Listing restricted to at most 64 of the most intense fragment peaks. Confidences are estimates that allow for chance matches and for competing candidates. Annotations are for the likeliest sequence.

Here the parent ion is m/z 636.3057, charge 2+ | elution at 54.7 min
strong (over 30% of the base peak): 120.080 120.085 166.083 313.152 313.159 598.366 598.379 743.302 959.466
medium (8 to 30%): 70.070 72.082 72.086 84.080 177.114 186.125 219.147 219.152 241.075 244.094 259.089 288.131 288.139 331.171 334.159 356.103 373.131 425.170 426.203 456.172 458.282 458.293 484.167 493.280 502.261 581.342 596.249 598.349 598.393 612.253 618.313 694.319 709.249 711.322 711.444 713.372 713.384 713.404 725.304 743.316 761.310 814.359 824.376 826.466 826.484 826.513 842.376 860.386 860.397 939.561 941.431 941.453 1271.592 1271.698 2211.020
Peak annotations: y1+ 166.083 | y2+ 313.152 | b2+ 259.089 | b6+ 761.310 | b7+ 860.386 | b8+ 959.466 | y4-H2O+ 493.280 | b3-H2O+ 356.103 | b4-H2O+ 484.167 | b5-H2O+ 612.253 | b6-H2O+ 743.302 | b7-H2O+ 842.376 | b8-H2O+ 941.431 | precursor+ 1271.592 | EDQ internal 373.131 | Imm-V 72.082 | Imm-K-NH3 84.080 | Imm-F 120.080
ID: EEDQKMVVFF
Match probability: 0.99
Modifications: none; Elemental formula: C58H86N12O18S; Monoisotopic mass: 1270.5904 Da; Matched intensity: 35%; Cleavages seen: 5 of 9; Neutral mass: 1270.597 Da; Residues whose order the peaks leave open: D3-M6

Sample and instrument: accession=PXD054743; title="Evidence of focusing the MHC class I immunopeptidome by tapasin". Sample origin: Homo sapiens. Sample details: strain: LCL 721.220; material: B-lymphoblast cell line; genotype: HLA-B*44:05 with tapasin; extract: MHC class I immunoaffinity purified peptides, acid eluted; fraction: 1. Protease: none. The measurements were made on TripleTOF 5600.